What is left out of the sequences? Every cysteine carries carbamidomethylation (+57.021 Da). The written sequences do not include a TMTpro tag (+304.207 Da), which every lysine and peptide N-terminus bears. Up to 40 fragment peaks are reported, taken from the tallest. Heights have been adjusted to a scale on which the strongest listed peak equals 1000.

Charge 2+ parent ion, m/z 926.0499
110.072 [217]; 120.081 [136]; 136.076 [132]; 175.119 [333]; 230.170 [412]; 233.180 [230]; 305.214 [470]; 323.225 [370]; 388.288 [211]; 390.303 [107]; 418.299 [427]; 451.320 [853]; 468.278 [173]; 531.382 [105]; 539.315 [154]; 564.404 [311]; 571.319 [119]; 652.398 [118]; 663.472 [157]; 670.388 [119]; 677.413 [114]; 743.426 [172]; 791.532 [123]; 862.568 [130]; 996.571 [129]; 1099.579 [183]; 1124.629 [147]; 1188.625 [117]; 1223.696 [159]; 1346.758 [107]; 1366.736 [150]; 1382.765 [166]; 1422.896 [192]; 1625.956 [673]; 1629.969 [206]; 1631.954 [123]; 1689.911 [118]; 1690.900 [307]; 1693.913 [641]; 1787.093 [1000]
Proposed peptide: LID[Dehydrated]DM[Oxidation]VAQVLK (prob. 80%); LIDD[Dehydrated]M[Oxidation]VAQVLK (prob. 10%)
The peaks do not settle the modification site.
Species: Python bivittatus
Neutral mass: 1850.085 Da
Annotation, assuming the first:
110.072 [217] = unassigned; 120.081 [136] = unassigned; 136.076 [132] = unassigned; 175.119 [333] = unassigned; 230.170 [412] = unassigned; 233.180 [230] = unassigned; 305.214 [470] = whole tag; 323.225 [370] = unassigned; 388.288 [211] = unassigned; 390.303 [107] = a1+; 418.299 [427] = b1+; 451.320 [853] = y1+; 468.278 [173] = unassigned; 531.382 [105] = b2+; 539.315 [154] = unassigned; 564.404 [311] = y2+; 571.319 [119] = unassigned; 652.398 [118] = unassigned; 663.472 [157] = y3+; 670.388 [119] = unassigned; 677.413 [114] = unassigned; 743.426 [172] = b4+; 791.532 [123] = y4+; 862.568 [130] = y5+; 996.571 [129] = b7-CH4SO+; 1099.579 [183] = unassigned; 1124.629 [147] = b8-CH4SO+; 1188.625 [117] = b8+; 1223.696 [159] = y8+; 1346.758 [107] = unassigned; 1366.736 [150] = unassigned; 1382.765 [166] = b10-H2O+; 1422.896 [192] = unassigned; 1625.956 [673] = unassigned; 1629.969 [206] = unassigned; 1631.954 [123] = unassigned; 1689.911 [118] = unassigned; 1690.900 [307] = unassigned; 1693.913 [641] = unassigned; 1787.093 [1000] = unassigned

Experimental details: Organism(s): Python bivittatus. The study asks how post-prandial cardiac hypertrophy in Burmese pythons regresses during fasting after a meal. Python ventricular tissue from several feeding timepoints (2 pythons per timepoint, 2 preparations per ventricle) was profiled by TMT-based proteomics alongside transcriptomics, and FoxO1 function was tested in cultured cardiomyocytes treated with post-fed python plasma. Conditions of this sample: material: heart ventricle tissue; mixed: pooled feeding timepoints (TMT multiplex). Protein cleavage by trypsin. These spectra were measured on Q Exactive HF-X. Charge deconvolution was applied to those fragments whose charge was readable.